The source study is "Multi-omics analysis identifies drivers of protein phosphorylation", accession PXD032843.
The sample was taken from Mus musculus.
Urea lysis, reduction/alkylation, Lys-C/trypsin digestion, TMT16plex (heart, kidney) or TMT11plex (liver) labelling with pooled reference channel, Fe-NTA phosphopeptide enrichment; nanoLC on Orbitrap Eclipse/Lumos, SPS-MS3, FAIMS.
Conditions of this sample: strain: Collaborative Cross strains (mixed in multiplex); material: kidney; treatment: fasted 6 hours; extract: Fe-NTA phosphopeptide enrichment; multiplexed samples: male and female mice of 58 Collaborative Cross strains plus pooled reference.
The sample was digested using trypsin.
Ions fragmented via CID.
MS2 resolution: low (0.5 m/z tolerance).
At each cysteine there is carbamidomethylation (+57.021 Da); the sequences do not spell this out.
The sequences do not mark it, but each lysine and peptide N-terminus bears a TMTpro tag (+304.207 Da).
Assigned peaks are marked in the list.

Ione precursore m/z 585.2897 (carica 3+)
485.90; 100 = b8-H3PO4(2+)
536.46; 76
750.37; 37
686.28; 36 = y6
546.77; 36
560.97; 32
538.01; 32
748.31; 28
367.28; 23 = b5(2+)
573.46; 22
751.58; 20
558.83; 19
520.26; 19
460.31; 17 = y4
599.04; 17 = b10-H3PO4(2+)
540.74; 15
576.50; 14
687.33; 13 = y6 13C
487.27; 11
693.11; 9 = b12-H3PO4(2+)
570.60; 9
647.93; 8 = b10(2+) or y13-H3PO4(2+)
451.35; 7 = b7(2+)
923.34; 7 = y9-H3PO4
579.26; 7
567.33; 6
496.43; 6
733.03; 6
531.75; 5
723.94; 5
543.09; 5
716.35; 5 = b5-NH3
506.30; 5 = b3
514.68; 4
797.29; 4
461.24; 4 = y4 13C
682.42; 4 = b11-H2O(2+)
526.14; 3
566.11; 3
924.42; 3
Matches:
1) GSGARPAS[Phospho]PESTPR	very high
Precursor mass error: -0.5 ppm | Cleavages seen: 5 of 13 | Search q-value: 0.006 | Protein match: Perilipin-1 (Plin1, Q8CGN5) | Position in protein: 432-445 | Taxon: Mus musculus | Precursor neutral mass: 1752.847 Da | Order not shown by the fragments: G1-G3, A4-R5, P6-A7, P9-E10, S11-R14